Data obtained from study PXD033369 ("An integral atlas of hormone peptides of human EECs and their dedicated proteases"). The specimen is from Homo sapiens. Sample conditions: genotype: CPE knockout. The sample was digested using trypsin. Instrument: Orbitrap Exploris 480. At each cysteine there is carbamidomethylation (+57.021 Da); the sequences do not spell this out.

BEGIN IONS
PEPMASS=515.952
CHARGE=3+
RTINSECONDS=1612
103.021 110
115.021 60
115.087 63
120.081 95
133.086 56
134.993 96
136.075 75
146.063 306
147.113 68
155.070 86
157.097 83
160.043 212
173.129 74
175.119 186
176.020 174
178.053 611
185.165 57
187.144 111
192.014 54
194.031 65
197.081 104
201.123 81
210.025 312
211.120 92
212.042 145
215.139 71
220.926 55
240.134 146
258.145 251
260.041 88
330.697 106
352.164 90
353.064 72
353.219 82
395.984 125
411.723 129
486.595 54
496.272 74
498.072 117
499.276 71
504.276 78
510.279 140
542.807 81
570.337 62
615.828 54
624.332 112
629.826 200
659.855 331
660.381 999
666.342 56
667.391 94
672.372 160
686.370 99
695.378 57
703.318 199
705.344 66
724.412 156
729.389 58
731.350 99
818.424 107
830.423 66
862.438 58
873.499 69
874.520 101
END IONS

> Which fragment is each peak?
120.081: immonium F
136.075: immonium Y
175.119: y1+
211.120: b2-NH3+
411.723: b7++
510.279: precursor-NH3+++
542.807: y10++
570.337: y5+
615.828: y11-NH3++
624.332: y11++
629.826: b12++
659.855: y12++
666.342: b6+
667.391: y6+
686.370: b13++
724.412: y7+
729.389: y13-NH3++
862.438: b8-NH3+

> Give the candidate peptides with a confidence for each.
* ARAYGFRGPGPQLR: near certain

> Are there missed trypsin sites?
Yes, 2; the enzyme did not cut after R2 and R7.

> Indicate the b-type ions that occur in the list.
b6, b7, b12 and b13.

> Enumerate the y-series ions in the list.
y1, y5, y6, y7, y10, y11 and y12.

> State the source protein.
Chromogranin-A (CHGA, P10645), residues 378 to 391.